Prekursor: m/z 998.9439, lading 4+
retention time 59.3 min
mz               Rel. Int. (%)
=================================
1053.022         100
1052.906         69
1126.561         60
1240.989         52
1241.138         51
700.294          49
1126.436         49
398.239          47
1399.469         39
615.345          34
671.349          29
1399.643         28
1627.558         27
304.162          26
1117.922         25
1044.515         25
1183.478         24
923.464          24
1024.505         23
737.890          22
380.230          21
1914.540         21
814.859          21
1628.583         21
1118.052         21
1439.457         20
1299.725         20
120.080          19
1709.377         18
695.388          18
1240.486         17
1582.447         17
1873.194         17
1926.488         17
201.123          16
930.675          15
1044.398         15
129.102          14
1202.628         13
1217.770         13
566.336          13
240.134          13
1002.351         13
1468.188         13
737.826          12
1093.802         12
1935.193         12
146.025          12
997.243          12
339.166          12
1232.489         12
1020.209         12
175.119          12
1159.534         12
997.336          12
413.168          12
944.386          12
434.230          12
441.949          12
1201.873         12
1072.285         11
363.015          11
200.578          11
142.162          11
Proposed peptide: KPATPAEDDEDDDIDLFGSDNEEEDKEAAQLREER via the M+1 peak
Estimated confidence: possible, 60%
Alternative assignments: none in contention
Observed mass: 3991.746 Da (M+1 peak)
Peak identities:
120.080 → F immonium
175.119 → y1
304.162 → y2
380.230 → b4-H2O
398.239 → b4
566.336 → b6
615.345 → y10 2+

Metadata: Organism(s): Homo sapiens. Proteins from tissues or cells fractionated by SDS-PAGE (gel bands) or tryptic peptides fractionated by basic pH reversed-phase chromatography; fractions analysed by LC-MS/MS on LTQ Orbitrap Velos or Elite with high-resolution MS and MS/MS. Sample conditions: clinical group: histologically normal; time: adult; material: gallbladder; extract: SDS-PAGE gel protein fractionation; method: gel fractionation, LTQ Orbitrap Elite; fraction: 17. Digestion was done with trypsin. The fragmentation method was HCD.